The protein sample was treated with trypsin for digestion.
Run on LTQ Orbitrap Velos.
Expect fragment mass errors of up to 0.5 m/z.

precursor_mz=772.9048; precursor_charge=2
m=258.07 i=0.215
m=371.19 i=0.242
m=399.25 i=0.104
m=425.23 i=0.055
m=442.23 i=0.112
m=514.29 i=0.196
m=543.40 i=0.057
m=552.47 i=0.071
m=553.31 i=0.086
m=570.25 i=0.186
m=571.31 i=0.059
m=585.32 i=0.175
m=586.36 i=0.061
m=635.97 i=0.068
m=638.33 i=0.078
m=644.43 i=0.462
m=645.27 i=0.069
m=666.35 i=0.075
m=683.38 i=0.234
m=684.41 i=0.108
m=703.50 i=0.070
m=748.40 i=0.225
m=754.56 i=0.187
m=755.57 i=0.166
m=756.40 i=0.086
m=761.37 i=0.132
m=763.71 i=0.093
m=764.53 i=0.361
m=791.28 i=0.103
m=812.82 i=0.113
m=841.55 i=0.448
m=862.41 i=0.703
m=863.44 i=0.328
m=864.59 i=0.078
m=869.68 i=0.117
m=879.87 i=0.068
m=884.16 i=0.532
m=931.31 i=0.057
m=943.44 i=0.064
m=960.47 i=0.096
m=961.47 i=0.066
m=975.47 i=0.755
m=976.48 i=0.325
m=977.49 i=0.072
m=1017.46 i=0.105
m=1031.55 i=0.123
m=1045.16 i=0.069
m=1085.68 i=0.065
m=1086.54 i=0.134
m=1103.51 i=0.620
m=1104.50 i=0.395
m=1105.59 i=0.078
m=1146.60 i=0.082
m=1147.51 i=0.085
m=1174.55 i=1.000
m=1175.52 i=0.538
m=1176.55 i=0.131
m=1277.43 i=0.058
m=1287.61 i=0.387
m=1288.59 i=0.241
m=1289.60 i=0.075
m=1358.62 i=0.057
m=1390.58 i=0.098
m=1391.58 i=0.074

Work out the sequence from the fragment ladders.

The 2+ precursor ion, m/z 772.9048, has neutral mass 1543.795 Da.

y ions in order from the C-terminus, measured from water plus a proton (19.018):
y? 399.25: +380.23 = a gap, left open
y? 514.29: +115.04 = D
y? 585.32: +71.03 = A
y? 748.40: +163.08 = Y
y? 862.41: +114.01 = N
y? 975.47: +113.06 = L/I
y? 1103.51: +128.04 = K/Q
y? 1174.55: +71.04 = A
y? 1287.61: +113.06 = L/I
y? 1358.62: +71.01 = A
The gap from the last y ion to the whole peptide (MH+) is 186.18, which corresponds to W

b ladder from the N-terminus, baseline proton = 1.007:
b2 258.07: +257.06 = a gap that fits A + W, or C(+57.02) + P, or E + K/Q, or R + T (order open)
b3 371.19: +113.12 = L/I
b4 442.23: +71.04 = A
b5 570.25: +128.02 = K/Q
b6 683.38: +113.13 = L/I
b8 960.47: +277.09 = a gap that fits N + Y (order open)
b9 1031.55: +71.08 = A
b10 1146.60: +115.05 = D
b11 1277.43: +130.83 = M
b12 1390.58: +113.15 = L/I
Whole peptide (MH+, less water) minus the last b ion: 136.21 = a gap, left open

The steps fix WALA(K/Q)LNYADML[136.21 Da], where a mass stands for residues that they leave open. Mass does not tell L from I, so L stands for either.

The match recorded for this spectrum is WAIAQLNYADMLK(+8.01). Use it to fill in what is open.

The gap of 136.21 is K(+8.01), calculated 136.109.
The peptide's calculated mass is 1543.795 Da.

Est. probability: 99%
Assigned peaks: 258.07 -> b(2), 371.19 -> b(3), 399.25 -> y(3), 425.23 -> b(4)-NH3, 442.23 -> b(4), 514.29 -> y(4), 543.40 -> y(9)-H2O^2, 552.47 -> y(9)^2, 553.31 -> b(5)-NH3, 570.25 -> b(5), 571.31 -> b(5) isotope, 585.32 -> y(5), 586.36 -> y(5) isotope, 644.43 -> y(11)^2, 666.35 -> b(6)-NH3, 683.38 -> b(6), 684.41 -> b(6) isotope, 748.40 -> y(6), 763.71 -> precursor-H2O^2, 862.41 -> y(7), 863.44 -> y(7) isotope, 943.44 -> b(8)-NH3, 960.47 -> b(8), 961.47 -> b(8) isotope, 975.47 -> y(8), 976.48 -> y(8) isotope, 1031.55 -> b(9), 1085.68 -> y(9)-H2O, 1086.54 -> y(9)-NH3, 1103.51 -> y(9), 1104.50 -> y(9) isotope, 1146.60 -> b(10), 1174.55 -> y(10), 1175.52 -> y(10) isotope, 1277.43 -> b(11), 1287.61 -> y(11), 1288.59 -> y(11) isotope, 1358.62 -> y(12), 1390.58 -> b(12), 1391.58 -> b(12) isotope